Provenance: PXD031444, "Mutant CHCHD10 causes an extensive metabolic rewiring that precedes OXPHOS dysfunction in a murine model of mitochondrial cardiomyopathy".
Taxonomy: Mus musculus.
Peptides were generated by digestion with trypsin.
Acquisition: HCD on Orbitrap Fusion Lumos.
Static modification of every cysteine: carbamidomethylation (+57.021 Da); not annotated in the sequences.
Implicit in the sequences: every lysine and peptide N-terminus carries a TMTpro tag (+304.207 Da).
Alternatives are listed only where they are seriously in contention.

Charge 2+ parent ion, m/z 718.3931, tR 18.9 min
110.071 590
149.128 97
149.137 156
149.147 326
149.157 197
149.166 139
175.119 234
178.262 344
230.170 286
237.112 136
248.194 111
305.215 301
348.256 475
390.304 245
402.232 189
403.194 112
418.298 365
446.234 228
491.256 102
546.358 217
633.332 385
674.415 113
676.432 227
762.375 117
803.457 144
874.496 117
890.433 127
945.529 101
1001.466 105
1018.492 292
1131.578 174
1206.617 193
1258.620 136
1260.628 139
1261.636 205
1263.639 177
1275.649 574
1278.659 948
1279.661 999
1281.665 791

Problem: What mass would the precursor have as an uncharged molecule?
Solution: Multiplying (m/z − 1.00728) by 2 gives a neutral mass of 1434.772 Da.

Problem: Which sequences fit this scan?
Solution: LQQEAAATGSR 99%

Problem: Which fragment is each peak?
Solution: 175.119 is y1, 305.215 is cleaved tag, 390.304 is a1, 403.194 is y4-NH3, 418.298 is b1, 491.256 is y5, 546.358 is b2, 633.332 is y7, 674.415 is b3, 762.375 is y8, 803.457 is b4, 874.496 is b5, 890.433 is y9, 945.529 is b6, 1001.466 is y10-NH3, 1018.492 is y10

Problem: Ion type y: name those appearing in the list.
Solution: y1, y5, y7, y8, y9 and y10.

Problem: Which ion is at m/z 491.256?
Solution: It is y5 at m/z 491.256: the last 5 residues (ATGSR), charge 1+.

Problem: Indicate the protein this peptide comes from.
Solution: Adenylosuccinate synthetase isozyme 1 (Adss1, P28650), residues 22 to 32.

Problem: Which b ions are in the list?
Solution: b1, b2, b3, b4, b5 and b6.